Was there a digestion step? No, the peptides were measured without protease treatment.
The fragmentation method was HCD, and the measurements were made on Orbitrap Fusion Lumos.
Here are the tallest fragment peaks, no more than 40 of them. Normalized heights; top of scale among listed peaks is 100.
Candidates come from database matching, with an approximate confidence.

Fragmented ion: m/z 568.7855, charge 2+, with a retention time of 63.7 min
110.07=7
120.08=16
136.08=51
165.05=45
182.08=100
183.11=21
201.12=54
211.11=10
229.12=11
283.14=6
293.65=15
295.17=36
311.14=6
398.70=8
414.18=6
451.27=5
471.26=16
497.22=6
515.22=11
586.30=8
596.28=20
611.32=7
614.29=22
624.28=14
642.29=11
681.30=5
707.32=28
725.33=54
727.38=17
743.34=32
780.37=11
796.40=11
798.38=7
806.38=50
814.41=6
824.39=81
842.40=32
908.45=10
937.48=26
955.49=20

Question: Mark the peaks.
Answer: 110.07 -> imm(H), 120.08 -> imm(F), 136.08 -> imm(Y), 182.08 -> y1, 201.12 -> a2, 211.11 -> b2-H2O, 229.12 -> b2, 295.17 -> y2, 414.18 -> int FEH, 451.27 -> int HTVL, 515.22 -> int FEHT, 614.29 -> a5, 624.28 -> b5-H2O, 642.29 -> b5, 725.33 -> b6-H2O, 743.34 -> b6, 814.41 -> a7, 824.39 -> b7-H2O, 842.40 -> b7, 908.45 -> y7, 937.48 -> b8-H2O, 955.49 -> b8

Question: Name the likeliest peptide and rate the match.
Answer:
#1 EVFEHTVLY, 0.99

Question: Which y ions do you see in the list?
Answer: y1, y2 and y7.

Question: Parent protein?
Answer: tRNA-specific adenosine deaminase 2 (ADAT2, Q7Z6V5), residues 93 to 101.

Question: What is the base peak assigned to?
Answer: Ion y1 is the peak at m/z 182.08: the last residue (Y), charge 1+.